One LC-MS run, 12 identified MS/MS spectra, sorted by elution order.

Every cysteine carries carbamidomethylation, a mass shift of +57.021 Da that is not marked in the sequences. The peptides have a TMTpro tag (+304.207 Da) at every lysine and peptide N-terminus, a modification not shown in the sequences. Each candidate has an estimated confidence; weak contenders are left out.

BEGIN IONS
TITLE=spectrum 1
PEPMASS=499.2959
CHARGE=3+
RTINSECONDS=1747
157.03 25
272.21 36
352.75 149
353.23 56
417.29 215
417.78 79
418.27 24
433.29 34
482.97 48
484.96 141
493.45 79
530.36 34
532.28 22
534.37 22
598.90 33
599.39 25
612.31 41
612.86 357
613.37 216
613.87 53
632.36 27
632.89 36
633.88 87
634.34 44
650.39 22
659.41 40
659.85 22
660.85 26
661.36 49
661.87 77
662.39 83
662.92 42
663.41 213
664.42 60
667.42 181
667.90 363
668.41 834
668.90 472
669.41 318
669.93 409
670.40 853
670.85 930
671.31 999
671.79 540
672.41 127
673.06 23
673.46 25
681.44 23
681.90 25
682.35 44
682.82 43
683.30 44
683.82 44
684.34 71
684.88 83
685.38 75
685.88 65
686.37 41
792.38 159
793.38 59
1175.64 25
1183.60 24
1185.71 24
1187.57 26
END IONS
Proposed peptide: QTEEKPR
How sure: 0.90
Calculated monoisotopic mass: 1494.8651 Da; Bonds covered: 6 of 6; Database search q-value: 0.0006; Source protein: Semenogelin II (A0A5F8AN13); Protein's organism: Macaca mulatta; Order not fixed by the main ion series: none
Ions assigned: 272.21: y2, 352.75: y3++, 417.29: y4++, 433.29: b1, 532.28: y6++, 534.37: b2, 612.86: b5++, 661.36: b6++, 663.41: b3, 664.42: b3 isotope, 792.38: b4, 793.38: b4 isotope

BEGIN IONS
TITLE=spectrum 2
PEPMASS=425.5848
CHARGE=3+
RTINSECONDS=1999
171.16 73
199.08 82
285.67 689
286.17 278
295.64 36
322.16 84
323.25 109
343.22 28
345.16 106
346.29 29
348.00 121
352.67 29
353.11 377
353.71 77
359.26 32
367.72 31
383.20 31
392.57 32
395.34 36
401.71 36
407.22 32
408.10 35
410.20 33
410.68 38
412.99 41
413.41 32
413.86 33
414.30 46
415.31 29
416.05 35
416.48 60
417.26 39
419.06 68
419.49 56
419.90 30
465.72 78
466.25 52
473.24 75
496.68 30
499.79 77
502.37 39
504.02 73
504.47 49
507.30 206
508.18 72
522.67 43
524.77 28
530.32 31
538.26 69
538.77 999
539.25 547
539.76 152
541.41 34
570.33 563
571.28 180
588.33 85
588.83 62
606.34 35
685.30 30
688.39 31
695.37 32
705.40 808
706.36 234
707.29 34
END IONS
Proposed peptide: VVSDPQGIR
How sure: 0.95
Calculated monoisotopic mass: 1273.7315 Da; Bonds covered: 4 of 8; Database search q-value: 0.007; Source protein: Lysozyme C (LYZ, P30201); Protein's organism: Macaca mulatta; Order not fixed by the main ion series: V1-S3, G7-R9
Ions assigned: 285.67: y5++, 345.16: y3, 353.11: b4++, 473.24: y4, 570.33: y5, 571.28: y5 isotope, 685.30: y6, 705.40: b4, 706.36: b4 isotope

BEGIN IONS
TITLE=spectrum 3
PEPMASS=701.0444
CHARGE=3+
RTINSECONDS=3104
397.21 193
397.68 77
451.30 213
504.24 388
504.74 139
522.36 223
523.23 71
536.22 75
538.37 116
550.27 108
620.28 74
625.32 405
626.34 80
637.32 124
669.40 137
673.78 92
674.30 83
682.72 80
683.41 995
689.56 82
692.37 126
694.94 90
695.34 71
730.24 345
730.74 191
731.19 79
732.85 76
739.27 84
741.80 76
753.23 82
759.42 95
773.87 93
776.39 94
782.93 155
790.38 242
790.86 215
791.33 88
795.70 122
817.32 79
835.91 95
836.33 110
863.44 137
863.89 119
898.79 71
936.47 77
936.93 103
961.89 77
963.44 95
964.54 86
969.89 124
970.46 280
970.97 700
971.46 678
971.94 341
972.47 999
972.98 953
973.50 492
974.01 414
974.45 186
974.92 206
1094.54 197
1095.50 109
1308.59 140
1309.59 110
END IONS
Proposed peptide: ASSPQGFDVDRDAK
How sure: 0.99
Calculated monoisotopic mass: 2100.1097 Da; Bonds covered: 7 of 13; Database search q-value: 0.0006; Order not fixed by the main ion series: P4-D8, V9-D10
Ions assigned: 397.21: y4++, 451.30: y1, 504.24: y6++ or y2-H2O, 522.36: y2, 523.23: y2 isotope, 550.27: b3, 620.28: y3-NH3, 637.32: y3, 695.34: precursor-H2O+++, 732.85: b11++, 776.39: y11++ or y4-NH3, 790.38: b12++, 863.44: y13++, 1094.54: b8, 1095.50: b8 isotope, 1308.59: b10, 1309.59: b10 isotope

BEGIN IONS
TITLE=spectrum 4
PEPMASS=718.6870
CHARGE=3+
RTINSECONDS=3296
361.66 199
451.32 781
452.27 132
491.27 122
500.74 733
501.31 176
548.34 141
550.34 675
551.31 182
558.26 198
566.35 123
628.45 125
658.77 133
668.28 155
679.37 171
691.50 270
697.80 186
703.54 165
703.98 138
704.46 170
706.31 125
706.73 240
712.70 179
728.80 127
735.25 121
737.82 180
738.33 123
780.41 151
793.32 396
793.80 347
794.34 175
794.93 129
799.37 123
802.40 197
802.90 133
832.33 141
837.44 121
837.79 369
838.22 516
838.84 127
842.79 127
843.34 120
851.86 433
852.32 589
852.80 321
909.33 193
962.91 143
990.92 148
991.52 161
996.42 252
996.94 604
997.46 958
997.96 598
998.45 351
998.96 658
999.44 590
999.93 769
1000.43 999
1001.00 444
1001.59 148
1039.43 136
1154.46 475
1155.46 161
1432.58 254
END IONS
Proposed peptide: WCGTTEDYDRDK
How sure: 0.99
Calculated monoisotopic mass: 2153.0345 Da; Bonds covered: 7 of 11; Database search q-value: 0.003; Order not fixed by the main ion series: C2-E6
Ions assigned: 451.32: y1, 452.27: y1 isotope, 491.27: b1, 500.74: y5++, 548.34: y2-H2O, 558.26: y6++, 566.35: y2, 704.46: y3-H2O, 712.70: precursor-H2O+++, 832.33: y11++, 837.44: y4, 843.34: b11-H2O++, 852.32: b11++, 1000.43: y5, 1039.43: b6, 1154.46: b7, 1155.46: b7 isotope, 1432.58: b9

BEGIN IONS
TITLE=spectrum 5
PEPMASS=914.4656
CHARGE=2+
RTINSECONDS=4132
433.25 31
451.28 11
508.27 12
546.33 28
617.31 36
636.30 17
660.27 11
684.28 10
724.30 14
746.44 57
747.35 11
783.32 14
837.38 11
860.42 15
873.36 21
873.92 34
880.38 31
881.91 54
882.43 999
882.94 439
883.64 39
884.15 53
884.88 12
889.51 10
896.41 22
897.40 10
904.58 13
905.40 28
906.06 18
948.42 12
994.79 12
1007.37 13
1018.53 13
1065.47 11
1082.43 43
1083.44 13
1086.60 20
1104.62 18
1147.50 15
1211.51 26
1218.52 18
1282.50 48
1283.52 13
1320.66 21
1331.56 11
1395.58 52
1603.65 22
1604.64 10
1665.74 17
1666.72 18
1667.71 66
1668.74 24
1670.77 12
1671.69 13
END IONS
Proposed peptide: QIAEGTSISEM[Oxidation]WR
How sure: 0.90
Calculated monoisotopic mass: 1826.9157 Da; Bonds covered: 6 of 12; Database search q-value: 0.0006; Source protein: Glutaminyl-peptide cyclotransferase (QPCT, G7N9U7); Protein's organism: Macaca mulatta; Order not fixed by the main ion series: G5-I8, S9-E10, M11-R13
Ions assigned: 433.25: b1, 546.33: b2, 617.31: b3, 724.30: y5, 746.44: b4, 747.35: b4 isotope, 905.40: precursor-H2O++, 1082.43: y9, 1083.44: y9 isotope, 1104.62: b8, 1211.51: y10, 1282.50: y11, 1283.52: y11 isotope, 1320.66: b10, 1395.58: y12

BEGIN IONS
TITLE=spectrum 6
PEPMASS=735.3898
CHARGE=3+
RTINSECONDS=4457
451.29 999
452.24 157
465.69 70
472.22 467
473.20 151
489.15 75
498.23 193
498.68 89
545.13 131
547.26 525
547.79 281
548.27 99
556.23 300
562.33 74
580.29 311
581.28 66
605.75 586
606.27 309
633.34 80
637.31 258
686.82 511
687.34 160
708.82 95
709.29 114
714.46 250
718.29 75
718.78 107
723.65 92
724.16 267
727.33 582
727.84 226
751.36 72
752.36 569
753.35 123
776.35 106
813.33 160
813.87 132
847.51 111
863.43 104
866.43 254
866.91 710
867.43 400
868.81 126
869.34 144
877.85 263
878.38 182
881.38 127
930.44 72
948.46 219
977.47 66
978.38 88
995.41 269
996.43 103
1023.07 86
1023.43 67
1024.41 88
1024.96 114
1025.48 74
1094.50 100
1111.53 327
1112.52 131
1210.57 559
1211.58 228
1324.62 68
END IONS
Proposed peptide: NLTVDTYVNENGEK
How sure: 0.90
Calculated monoisotopic mass: 2203.1618 Da; Bonds covered: 10 of 13; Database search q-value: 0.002; Order not fixed by the main ion series: N1-T3, V4-D5
Ions assigned: 451.29: y1, 452.24: y1 isotope, 547.26: y7++, 556.23: b7++, 562.33: y2-H2O, 580.29: y2, 581.28: y2 isotope, 605.75: b8++, 633.34: b3, 637.31: y3, 714.46: b4-H2O, 718.29: b10-H2O++, 727.33: b10++, 751.36: y4, 813.33: b12++, 847.51: b5, 877.85: b13++, 930.44: b6-H2O, 948.46: b6, 977.47: y6-NH3, 1111.53: b7, 1112.52: b7 isotope, 1210.57: b8, 1211.58: b8 isotope, 1324.62: b9

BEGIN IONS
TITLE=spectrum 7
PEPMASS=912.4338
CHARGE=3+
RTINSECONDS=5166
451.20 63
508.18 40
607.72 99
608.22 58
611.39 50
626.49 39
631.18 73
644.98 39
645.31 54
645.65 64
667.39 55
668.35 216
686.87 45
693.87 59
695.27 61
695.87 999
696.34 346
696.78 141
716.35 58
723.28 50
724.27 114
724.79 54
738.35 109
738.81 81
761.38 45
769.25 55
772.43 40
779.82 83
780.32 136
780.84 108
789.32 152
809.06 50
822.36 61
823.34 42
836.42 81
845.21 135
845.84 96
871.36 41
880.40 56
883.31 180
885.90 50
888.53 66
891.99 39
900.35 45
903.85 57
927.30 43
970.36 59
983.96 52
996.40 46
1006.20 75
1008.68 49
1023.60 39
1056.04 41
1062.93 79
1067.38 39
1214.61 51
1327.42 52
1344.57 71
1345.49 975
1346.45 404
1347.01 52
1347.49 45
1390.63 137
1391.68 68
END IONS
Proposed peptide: DWYSDNEMPPEALSQGCK
How sure: 0.99
Calculated monoisotopic mass: 2734.2864 Da; Bonds covered: 9 of 17; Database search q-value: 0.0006; Source protein: Alkaline phosphatase (ALPL, A0A1D5R5B1); Protein's organism: Macaca mulatta; Order not fixed by the main ion series: D1-Y3, S4-E7, P9-A12
Ions assigned: 451.20: y1, 607.72: b7++, 611.39: y2, 668.35: y3, 695.87: y10++, 769.25: b3, 883.31: y5, 970.36: b14++, 983.96: y15++, 996.40: y6, 1062.93: b16++, 1214.61: b7, 1345.49: b8, 1346.45: b8 isotope, 1390.63: y10, 1391.68: y10 isotope

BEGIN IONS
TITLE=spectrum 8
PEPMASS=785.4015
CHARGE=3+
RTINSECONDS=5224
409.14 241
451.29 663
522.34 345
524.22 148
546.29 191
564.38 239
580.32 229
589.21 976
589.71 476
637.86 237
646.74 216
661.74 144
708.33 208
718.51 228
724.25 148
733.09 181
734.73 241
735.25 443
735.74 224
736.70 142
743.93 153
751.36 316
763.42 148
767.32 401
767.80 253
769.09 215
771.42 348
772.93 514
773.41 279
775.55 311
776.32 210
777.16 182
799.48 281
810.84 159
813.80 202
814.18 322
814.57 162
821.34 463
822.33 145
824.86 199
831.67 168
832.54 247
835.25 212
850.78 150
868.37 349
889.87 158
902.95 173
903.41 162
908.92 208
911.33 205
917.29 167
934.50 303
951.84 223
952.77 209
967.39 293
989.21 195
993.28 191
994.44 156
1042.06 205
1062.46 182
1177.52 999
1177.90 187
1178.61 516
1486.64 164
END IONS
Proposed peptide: LQCDLQDPIVCLADHPR
How sure: 0.99
Calculated monoisotopic mass: 2353.1843 Da; Bonds covered: 12 of 16; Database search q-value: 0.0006; Source protein: Adhesion G-protein coupled receptor G2 (EGK_20311, A0A8J8Y8Z3); Protein's organism: Macaca mulatta; Order not fixed by the main ion series: L1-Q2, P8-I9, L12-A13, P16-R17
Ions assigned: 409.14: y3, 524.22: y4, 546.29: b2, 589.21: y10++, 637.86: b8++ or y11-H2O++, 646.74: y11++, 708.33: y6, 743.93: b10++, 767.32: y13++, 821.34: b4, 822.33: b4 isotope, 824.86: y14++, 868.37: y7, 934.50: b5, 967.39: y8, 1042.06: b15++, 1062.46: b6, 1177.52: y10 or b7, 1486.64: b10

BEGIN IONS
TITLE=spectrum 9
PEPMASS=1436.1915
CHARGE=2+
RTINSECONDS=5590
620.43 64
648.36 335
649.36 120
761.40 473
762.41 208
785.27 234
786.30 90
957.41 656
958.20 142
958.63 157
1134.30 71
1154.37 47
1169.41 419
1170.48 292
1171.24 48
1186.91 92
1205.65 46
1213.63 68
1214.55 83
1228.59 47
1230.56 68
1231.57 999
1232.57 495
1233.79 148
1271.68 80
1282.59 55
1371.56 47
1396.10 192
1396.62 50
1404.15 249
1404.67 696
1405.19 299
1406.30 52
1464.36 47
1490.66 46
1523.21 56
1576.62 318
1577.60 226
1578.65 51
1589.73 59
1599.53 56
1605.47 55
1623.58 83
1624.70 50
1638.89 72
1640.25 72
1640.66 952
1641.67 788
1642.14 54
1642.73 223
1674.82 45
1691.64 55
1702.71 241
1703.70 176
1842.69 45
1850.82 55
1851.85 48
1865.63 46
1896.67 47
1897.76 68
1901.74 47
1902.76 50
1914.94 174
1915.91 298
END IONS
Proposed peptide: TLEIPGNSDPNM[Oxidation]IPDGDFNSYVR
How sure: 0.90
Calculated monoisotopic mass: 2870.3717 Da; Bonds covered: 8 of 22; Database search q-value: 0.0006; Order not fixed by the main ion series: T1-E3, P5-N7, S8-D9, P10-M12, P14-D15, G16-D17, F18-R23
Ions assigned: 648.36: b3, 649.36: b3 isotope, 761.40: b4, 762.41: b4 isotope, 785.27: y6, 786.30: y6 isotope, 957.41: y8, 1169.41: y10, 1170.48: y10 isotope, 1213.63: b9-H2O, 1214.55: b9-NH3, 1231.57: b9, 1232.57: b9 isotope, 1282.59: y11, 1589.73: b12, 1623.58: y14-NH3, 1624.70: y14-NH3 isotope, 1640.66: y14, 1641.67: y14 isotope, 1674.82: a13, 1702.71: b13, 1703.70: b13 isotope, 1842.69: y16, 1897.76: b15-NH3, 1914.94: b15

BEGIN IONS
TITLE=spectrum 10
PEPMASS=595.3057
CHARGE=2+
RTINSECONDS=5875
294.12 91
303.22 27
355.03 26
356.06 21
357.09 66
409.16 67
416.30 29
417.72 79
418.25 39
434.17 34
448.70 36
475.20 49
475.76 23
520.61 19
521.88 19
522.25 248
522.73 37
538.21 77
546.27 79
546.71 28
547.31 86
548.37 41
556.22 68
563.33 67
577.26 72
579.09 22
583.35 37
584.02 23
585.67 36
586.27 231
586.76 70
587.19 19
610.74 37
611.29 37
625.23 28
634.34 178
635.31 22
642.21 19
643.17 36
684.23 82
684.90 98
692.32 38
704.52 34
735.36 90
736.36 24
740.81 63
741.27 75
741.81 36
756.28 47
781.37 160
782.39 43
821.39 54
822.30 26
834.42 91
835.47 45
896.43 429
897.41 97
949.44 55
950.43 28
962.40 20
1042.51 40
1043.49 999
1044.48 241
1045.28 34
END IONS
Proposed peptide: ELSFDFQ
How sure: 0.99
Calculated monoisotopic mass: 1188.5987 Da; Bonds covered: 6 of 6; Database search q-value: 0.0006; Order not fixed by the main ion series: none
Ions assigned: 294.12: y2, 409.16: y3, 434.17: b1, 538.21: y4-H2O, 547.31: b2, 548.37: b2 isotope, 556.22: y4, 586.27: precursor-H2O++, 625.23: y5-H2O, 634.34: b3, 635.31: b3 isotope, 643.17: y5, 756.28: y6, 781.37: b4, 782.39: b4 isotope, 896.43: b5, 897.41: b5 isotope, 1043.49: b6, 1044.48: b6 isotope

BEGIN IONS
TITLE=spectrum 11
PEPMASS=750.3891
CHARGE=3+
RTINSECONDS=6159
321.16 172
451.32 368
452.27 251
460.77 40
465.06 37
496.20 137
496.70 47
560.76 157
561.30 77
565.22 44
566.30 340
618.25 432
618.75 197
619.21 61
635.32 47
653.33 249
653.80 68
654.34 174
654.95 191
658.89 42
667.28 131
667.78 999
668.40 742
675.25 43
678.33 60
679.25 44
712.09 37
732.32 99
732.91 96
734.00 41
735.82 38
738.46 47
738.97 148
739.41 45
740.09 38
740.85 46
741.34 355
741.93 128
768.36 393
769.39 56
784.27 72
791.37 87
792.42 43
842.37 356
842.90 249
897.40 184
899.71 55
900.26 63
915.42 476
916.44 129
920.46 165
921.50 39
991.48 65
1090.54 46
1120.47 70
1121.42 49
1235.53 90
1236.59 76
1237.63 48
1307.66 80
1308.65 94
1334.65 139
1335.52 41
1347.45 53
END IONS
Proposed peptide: FPELEAEDVFDSDK
How sure: 0.99
Calculated monoisotopic mass: 2248.1396 Da; Bonds covered: 11 of 13; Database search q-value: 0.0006; Order not fixed by the main ion series: F1-E3
Ions assigned: 451.32: y1, 496.20: b6++, 560.76: b7++, 565.22: y7++, 566.30: y2, 618.25: b8++, 635.32: y3-H2O, 653.33: y3, 658.89: b9-H2O++, 667.78: b9++, 678.33: b3, 732.32: b10-H2O++, 741.34: b10++, 768.36: y4, 769.39: y4 isotope, 791.37: b4, 792.42: b4 isotope, 842.37: b12++, 897.40: y5-H2O, 915.42: y5, 916.44: y5 isotope, 920.46: b5, 921.50: b5 isotope, 991.48: b6, 1120.47: b7, 1121.42: b7 isotope, 1235.53: b8, 1236.59: b8 isotope, 1334.65: b9, 1335.52: b9 isotope

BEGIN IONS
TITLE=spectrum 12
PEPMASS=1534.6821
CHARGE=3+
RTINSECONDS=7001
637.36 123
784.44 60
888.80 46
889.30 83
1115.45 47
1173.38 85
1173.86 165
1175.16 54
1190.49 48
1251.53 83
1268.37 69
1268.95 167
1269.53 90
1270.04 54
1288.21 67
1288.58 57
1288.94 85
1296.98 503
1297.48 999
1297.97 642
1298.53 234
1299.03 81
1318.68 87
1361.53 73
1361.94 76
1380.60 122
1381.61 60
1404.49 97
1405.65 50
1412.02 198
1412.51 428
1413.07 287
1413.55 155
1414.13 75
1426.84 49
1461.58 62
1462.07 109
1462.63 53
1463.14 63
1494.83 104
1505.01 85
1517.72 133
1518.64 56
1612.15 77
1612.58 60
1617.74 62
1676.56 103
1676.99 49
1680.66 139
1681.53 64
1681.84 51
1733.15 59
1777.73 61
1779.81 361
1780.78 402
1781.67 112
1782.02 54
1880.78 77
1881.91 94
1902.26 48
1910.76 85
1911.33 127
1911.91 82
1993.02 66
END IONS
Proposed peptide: YSLDPEEIENWVTEGPSEDEAMCVNCQNNSYGEK
How sure: 0.90
Calculated monoisotopic mass: 4601.0442 Da; Bonds covered: 14 of 33; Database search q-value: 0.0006; Order not fixed by the main ion series: Y1-D4, P5-I8, P16-E18, D19-M22, C23-V24, N25-Q27, N28-Y31, G32-K34
Ions assigned: 637.36: y3, 889.30: y12++, 1115.45: y7, 1190.49: b18++, 1251.53: b8, 1268.95: y19++, 1288.21: y20-H2O++, 1297.48: y20++, 1361.53: y21++, 1380.60: b9, 1381.61: b9 isotope, 1404.49: b22-H2O++, 1412.51: y22++, 1462.07: y23++, 1494.83: b10, 1517.72: y10, 1518.64: y10 isotope, 1676.56: y26++, 1680.66: b11 or b26++, 1779.81: b12, 1780.78: b12 isotope, 1880.78: b13, 1881.91: b13 isotope, 1910.76: y30++, 1993.02: b14-NH3

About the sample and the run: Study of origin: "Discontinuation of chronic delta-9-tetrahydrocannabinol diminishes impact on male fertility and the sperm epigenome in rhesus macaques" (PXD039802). Source organism: Macaca mulatta. Seminal fluid proteins digested on S-Trap micro with trypsin, labelled with TMTpro 18-plex in two plexes with pooled references; 2D reversed-phase fractionation (20 fractions), 140-min LC, Orbitrap Fusion SPS-MS3. Recorded for this sample: run type: fraction series; material: seminal fluid; mixed conditions: pre-THC, moderate THC, heavy THC and post-discontinuation samples plus pooled reference. Peptides were generated by digestion with trypsin. Instrument: Orbitrap Fusion. Fragment m/z values are accurate only to about 0.5.